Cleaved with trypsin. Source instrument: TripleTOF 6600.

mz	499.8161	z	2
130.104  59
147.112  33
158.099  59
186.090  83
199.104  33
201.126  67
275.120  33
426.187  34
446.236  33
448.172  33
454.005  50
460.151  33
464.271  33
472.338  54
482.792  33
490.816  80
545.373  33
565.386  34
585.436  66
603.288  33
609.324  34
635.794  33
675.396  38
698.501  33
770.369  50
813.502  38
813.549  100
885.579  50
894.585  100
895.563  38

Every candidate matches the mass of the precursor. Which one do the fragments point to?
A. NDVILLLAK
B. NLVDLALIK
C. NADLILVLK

C, NADLILVLK. b and y ions that find a matching peak: 1 for A, 1 for B and 6 for C.

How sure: confident, 99%
Ions assigned:
  147.112 y1
  186.090 b2
  472.338 y4
  490.816 precursor-H2O^2
  585.436 y5
  698.501 y6
  813.549 y7